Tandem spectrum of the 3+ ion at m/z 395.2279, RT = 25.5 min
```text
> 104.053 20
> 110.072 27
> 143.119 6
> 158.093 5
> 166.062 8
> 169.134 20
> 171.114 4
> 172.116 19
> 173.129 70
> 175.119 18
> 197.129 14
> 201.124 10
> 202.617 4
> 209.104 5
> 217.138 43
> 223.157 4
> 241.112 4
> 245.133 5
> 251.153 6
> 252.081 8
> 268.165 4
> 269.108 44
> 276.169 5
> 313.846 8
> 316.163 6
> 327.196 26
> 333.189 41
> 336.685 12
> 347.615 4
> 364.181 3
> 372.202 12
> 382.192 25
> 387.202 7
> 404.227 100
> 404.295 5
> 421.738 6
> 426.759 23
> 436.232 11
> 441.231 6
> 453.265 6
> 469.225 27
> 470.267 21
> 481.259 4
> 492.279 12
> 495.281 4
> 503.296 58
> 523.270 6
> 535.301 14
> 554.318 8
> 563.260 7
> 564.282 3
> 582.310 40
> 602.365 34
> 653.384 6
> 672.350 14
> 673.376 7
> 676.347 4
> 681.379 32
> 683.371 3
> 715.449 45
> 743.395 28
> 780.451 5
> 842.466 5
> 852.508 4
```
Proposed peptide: SLMHLVVAGTR 0.99
PTMs: none
Formula: C51H90N16O14S
Calculated mass: 1182.6543 Da
Error: +6.4 ppm
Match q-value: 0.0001
Source protein: Polyribonucleotide nucleotidyltransferase (pnp, A0A1M6B5I4)
Peak labels:
- 104.053: immonium M
- 110.072: immonium H
- 143.119: VA-CO internal
- 158.093: y1-NH3+
- 171.114: VA internal
- 173.129: a2+
- 175.119: y1+
- 201.124: b2+
- 202.617: y4++
- 217.138: LM-CO internal
- 223.157: HL-CO internal
- 241.112: MH-CO internal
- 245.133: LM internal
- 251.153: HL internal
- 269.108: MH internal
- 276.169: y2+
- 316.163: y3-NH3+
- 333.189: y3+
- 382.192: LMH internal
- 387.202: y4-NH3+
- 404.227: y4+
- 426.759: y8++
- 441.231: a4+
- 469.225: b4+
- 481.259: MHLV internal
- 492.279: y9++
- 503.296: y5+
- 554.318: a5+
- 582.310: b5+
- 602.365: y6+
- 653.384: a6+
- 681.379: b6+
- 715.449: y7+
- 780.451: b7+
- 852.508: y8+

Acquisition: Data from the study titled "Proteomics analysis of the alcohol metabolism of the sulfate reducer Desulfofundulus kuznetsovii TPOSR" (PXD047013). Source organism: Desulfofundulus sp. TPOSR. Recorded for this sample: strain: TPOSR (DSM 110707); genome: GCF_011393055.1; material: cells; treatment: lactate (20 mM) as electron donor; time: mid-exponential phase. Proteolysis was carried out with trypsin. These are HCD spectra acquired on Orbitrap Exploris 480.